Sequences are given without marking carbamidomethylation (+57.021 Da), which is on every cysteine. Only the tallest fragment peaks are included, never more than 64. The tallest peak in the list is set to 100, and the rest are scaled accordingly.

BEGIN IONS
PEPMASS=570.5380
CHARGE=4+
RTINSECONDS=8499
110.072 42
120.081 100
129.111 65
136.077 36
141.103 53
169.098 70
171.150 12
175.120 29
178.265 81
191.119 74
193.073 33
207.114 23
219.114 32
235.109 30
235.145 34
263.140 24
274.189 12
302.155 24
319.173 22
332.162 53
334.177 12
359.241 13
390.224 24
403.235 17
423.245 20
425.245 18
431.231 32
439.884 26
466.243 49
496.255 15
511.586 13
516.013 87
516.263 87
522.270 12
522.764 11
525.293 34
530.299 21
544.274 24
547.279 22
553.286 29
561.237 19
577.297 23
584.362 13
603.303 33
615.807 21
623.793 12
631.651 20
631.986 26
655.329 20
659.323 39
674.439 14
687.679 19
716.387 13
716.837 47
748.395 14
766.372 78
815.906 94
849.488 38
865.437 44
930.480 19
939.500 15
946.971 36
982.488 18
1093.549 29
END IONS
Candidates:
1. FAPAYVVVDSHYDVLHFSGR (firm)
Error: +2.5 ppm; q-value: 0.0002
Marked peaks: H immonium (110.072), F immonium (120.081), Y immonium (136.077), internal AP-CO (141.103), internal AP (169.098), y1 (175.120), a2 (191.119), internal AY-CO (207.114), b2 (219.114), internal AY (235.109), internal YV-CO (235.145), internal YV (263.140), y5++ (302.155), y3 (319.173), internal PAY (332.162), internal AYV (334.177), internal PAYV (431.231), y11+++ (439.884), y4 (466.243), y18++++ (516.013), y18++++ iso1 (516.263), internal PAYVV (530.299), y14+++ (544.274), y9++ (547.279), y15+++ (577.297), y5 (603.303), y10++ (615.807), y16+++ (631.651), y16+++ iso1 (631.986), y17+++ (655.329), y11++ (659.323), y18+++ (687.679), y6 (716.387), y12++ (716.837), y13++ (766.372), y14++ (815.906), y15++ (865.437), y8 (930.480), y16++ (946.971), y17++ (982.488), y9 (1093.549)

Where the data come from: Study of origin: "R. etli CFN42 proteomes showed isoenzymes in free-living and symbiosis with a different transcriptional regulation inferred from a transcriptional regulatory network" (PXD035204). Sample source (organism): Rhizobium etli CFN 42. Conditions of this sample: strain: CFN42; material: bacteroids from root nodules; setting: symbiosis with Phaseolus vulgaris; time: 18 days post-inoculation. Proteins were cut into peptides with trypsin. Recorded with HCD fragmentation (instrument: LTQ).